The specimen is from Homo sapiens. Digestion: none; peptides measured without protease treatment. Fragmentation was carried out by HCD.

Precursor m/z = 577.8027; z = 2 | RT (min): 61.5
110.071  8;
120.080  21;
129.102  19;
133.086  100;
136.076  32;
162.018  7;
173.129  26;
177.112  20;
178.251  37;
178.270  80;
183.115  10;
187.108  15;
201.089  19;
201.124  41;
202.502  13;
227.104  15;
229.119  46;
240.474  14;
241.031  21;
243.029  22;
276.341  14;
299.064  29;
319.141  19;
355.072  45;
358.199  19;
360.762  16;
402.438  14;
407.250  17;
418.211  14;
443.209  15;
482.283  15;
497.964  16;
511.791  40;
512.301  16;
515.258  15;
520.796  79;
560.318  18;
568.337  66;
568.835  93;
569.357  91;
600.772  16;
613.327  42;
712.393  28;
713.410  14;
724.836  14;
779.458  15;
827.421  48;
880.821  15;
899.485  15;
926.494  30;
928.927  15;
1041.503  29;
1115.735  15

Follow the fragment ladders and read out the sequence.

A precursor at m/z 577.8027 with charge 2+ means a neutral mass of 1153.591 Da.

y-ion ladder, read starting at the C-terminus, from H2O plus a proton (19.018):
y? 482.283: +463.265 = a gap of unknown composition
y? 613.327: +131.044 = M
y? 712.393: +99.066 = V
y? 827.421: +115.028 = D
y? 926.494: +99.073 = V
y? 1041.503: +115.009 = D
End of the y ladder to MH+: 113.10 = L/I

From a start of one proton (1.007), the b ions read from the N-terminal end:
b2 229.119: +228.112 = tentatively D + L/I, or E + V, or M + P, order unknown
b4 443.209: +214.090 = tentatively D + V, order unknown

Together the steps give LDVDVM<gap 463.265>, with each open stretch written as its mass. L is written for L/I.

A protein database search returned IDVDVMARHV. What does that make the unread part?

Gap 463.265 -> ARHV (463.266)
Its calculated mass is 1153.591 Da, and the precursor gives 1153.591.

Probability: 99%
Assignments: y4 at 482.283, y5 at 613.327, y6 at 712.393, y7 at 827.421, y8 at 926.494, y9 at 1041.503, b2 at 229.119, b4 at 443.209, a2 at 201.124, imm H at 110.071